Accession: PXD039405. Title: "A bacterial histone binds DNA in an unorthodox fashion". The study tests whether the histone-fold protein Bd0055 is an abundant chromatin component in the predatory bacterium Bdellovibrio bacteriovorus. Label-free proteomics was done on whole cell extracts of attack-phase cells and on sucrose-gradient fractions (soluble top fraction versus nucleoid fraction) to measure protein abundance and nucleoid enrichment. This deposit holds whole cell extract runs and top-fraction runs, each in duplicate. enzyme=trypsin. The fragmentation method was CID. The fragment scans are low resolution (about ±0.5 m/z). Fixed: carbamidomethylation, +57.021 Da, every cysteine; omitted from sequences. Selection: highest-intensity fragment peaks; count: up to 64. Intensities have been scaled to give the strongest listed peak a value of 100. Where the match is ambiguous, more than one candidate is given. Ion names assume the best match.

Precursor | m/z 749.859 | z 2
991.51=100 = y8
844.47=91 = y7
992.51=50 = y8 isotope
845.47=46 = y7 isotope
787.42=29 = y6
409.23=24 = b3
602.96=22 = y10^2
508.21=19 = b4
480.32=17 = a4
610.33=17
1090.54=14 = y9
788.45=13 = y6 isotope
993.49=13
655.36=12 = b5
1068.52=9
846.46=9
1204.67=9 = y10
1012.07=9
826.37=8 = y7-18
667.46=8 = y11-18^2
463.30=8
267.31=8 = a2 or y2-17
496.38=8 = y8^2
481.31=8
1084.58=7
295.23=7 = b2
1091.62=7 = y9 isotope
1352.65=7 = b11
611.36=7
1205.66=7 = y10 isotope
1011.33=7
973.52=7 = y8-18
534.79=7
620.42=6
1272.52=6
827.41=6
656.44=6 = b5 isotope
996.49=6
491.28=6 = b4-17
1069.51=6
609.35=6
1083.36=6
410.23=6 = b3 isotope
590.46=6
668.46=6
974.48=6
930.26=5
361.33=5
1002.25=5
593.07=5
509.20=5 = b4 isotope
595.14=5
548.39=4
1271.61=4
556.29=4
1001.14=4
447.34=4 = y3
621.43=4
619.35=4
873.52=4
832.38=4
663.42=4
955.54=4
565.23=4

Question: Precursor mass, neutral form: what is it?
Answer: Neutral mass = 2 × (m/z − 1.00728) = 1497.703 Da.

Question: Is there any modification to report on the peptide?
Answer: No modification to report.

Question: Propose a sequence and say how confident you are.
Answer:
1) FFNVFGPNEYHK: confident, 99%